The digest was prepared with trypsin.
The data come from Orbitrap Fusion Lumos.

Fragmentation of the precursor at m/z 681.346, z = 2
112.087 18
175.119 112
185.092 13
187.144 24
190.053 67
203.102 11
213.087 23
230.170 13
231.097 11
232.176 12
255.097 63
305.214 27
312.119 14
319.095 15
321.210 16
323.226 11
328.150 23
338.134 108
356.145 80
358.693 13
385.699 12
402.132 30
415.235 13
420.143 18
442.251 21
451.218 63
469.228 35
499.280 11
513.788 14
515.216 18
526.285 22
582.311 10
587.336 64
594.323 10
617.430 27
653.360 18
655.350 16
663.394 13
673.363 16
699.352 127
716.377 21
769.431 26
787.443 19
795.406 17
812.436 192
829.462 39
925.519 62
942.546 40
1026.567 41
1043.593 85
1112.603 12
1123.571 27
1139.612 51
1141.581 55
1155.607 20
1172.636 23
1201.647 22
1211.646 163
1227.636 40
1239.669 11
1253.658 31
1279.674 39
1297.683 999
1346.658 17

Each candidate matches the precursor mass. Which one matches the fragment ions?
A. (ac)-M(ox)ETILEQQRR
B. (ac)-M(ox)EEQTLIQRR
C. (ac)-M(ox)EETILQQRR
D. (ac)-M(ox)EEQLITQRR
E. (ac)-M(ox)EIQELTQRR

Choice A ((ac)-M(ox)ETILEQQRR). Matching b and y ions: 12 for A, 5 for B, 6 for C, 5 for D and 5 for E.

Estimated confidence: 99%
Assignments:
112.087: imm(R-NH3)
175.119: y1
190.053: b1
255.097: b2-CH4SO
319.095: b2
356.145: b3-CH4SO
358.693: y5(2+)
402.132: b3-H2O
415.235: y6(2+)
420.143: b3
442.251: y3-NH3
469.228: b4-CH4SO
513.788: y8-NH3(2+)
515.216: b4-H2O
582.311: b5-CH4SO
587.336: y4
699.352: y5-NH3
716.377: y5
812.436: y6-NH3
829.462: y6
925.519: y7-NH3
942.546: y7
1026.567: y8-NH3
1043.593: y8
1123.571: b9-CH4SO
1155.607: y9-NH3
1172.636: y9